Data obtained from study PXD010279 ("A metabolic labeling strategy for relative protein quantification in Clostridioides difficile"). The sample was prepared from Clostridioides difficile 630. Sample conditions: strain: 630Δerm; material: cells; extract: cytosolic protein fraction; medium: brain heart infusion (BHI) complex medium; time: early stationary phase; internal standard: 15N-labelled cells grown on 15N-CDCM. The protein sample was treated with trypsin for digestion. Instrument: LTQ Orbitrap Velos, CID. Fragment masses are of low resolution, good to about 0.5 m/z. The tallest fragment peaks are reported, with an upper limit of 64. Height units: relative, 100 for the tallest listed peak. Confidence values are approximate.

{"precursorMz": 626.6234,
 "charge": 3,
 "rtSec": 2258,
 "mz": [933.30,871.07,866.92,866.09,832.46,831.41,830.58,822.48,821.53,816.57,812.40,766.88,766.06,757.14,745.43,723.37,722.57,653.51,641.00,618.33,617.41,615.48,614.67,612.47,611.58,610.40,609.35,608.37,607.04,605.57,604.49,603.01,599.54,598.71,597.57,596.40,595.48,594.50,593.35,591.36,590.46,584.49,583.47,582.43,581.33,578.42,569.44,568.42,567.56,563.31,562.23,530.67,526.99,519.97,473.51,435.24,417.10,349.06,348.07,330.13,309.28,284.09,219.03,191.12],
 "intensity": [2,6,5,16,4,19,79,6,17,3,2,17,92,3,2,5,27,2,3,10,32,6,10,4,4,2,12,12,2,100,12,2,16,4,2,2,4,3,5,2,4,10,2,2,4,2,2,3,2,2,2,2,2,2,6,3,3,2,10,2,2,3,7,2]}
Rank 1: M(diox)AESYGFDISKPATNSK - 85%; alternatively something else - 15%
Modifications: dioxidation on M1; Elemental formula: C80H124N20O30S; Precursor mass error: -1.6 ppm; Explained intensity: 26%; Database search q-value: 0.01; Taxon: Clostridioides difficile; Precursor neutral mass: 1876.848 Da; Order taken from the database: M1-G6, F7-D8, I9-K11, P12-T14, N15-K17
Annotation: y3 at 348.07; y6 at 617.41; y9 2+ at 473.51; y11 2+ at 604.49; b8 at 933.30; b14 2+ at 766.06; y6 isotope at 618.33